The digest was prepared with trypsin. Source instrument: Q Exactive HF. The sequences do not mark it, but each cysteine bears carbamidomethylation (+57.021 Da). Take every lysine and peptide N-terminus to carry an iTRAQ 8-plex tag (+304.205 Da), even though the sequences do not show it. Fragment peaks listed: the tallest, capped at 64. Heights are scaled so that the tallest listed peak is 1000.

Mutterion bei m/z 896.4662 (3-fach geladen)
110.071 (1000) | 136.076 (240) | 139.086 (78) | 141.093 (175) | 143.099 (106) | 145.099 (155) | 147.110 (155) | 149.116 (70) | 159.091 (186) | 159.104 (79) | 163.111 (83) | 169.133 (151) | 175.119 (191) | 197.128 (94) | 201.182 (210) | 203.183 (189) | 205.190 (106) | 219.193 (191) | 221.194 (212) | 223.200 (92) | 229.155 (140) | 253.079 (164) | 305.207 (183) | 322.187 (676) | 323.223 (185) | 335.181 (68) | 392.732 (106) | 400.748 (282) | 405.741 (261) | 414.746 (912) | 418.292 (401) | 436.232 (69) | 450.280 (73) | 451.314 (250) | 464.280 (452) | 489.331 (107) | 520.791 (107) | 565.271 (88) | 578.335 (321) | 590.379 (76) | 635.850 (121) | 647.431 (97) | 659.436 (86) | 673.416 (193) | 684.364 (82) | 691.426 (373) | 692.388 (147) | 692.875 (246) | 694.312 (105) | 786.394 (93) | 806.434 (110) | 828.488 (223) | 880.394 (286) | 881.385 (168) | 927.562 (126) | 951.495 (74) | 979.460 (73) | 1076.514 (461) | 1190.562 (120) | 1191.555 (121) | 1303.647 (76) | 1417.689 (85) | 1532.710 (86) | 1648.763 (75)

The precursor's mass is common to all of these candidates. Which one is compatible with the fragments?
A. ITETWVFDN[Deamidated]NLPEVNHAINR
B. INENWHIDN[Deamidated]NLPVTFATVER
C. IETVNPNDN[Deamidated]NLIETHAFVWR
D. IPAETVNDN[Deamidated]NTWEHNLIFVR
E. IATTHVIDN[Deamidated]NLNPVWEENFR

E
The counts of b and y ions that match are 2 for A, 2 for B, 2 for C, 3 for D and 24 for E.

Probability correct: 98%
Peak labels: imm(H) = 110.071, imm(W) = 159.091, internal PV-CO = 169.133, y1 = 175.119, internal PV = 197.128, y2 = 322.187, b5-H2O++ = 405.741, b5++ = 414.746, b1 = 418.292, y3 = 436.232, b6++ = 464.280, b2 = 489.331, y4 = 565.271, b8++ = 578.335, b3 = 590.379, b9++ = 635.850, b4-H2O = 673.416, b10-NH3++ = 684.364, b4 = 691.426, b10++ = 692.875, y5 = 694.312, b12++ = 806.434, b5 = 828.488, y6 = 880.394, b6 = 927.562, y7 = 979.460, y8 = 1076.514, y9 = 1190.562, y9 isotope = 1191.555, y10 = 1303.647, y11 = 1417.689, y12 = 1532.710